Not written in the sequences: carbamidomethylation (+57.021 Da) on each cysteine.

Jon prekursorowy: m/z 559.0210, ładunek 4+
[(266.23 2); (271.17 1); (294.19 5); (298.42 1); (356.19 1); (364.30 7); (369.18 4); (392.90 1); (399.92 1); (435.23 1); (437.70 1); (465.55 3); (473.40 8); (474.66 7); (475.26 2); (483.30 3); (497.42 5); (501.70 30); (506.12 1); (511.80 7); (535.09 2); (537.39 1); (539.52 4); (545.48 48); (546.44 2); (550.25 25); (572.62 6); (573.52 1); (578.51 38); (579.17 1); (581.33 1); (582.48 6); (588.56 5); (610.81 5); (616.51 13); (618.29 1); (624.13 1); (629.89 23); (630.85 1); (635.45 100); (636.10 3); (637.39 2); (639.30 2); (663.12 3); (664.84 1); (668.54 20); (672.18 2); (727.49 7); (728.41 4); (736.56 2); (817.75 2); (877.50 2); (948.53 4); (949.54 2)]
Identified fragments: {"635.45": "y17^3+", "545.48": "y14^3+", "578.51": "y15^3+", "668.54": "y18^3+", "616.51": "y16^3+", "473.40": "y12^3+", "588.56": "y10^2+", "948.53": "y8", "369.18": "b4-18", "483.30": "b5-18", "949.54": "y8 iso1"}
Interpretation: ETVGNVTDNKNLENEGKEDK
Estimated confidence: near certain, 98%
Modifications: none | Precursor error: +1.9 ppm | Backbone bonds with an ion: 8 of 19 | Protein match: UPF0337 protein SAV0840 (SAV0840, Q99VG5) | Location: 16-35 | Species: Staphylococcus aureus | Precursor neutral mass: 2232.055 Da | Residues the ladder does not order: E1-T2, T7-D8, N9-K10, N11-L12, E13-K20

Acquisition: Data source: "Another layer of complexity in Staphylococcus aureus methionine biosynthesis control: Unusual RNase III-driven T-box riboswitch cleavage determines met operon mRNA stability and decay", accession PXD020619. Sample species: Staphylococcus aureus subsp. aureus str. Newman. Proteins were digested with trypsin. Peptide fragmentation: CID. Expect fragment mass errors of up to 0.5 m/z.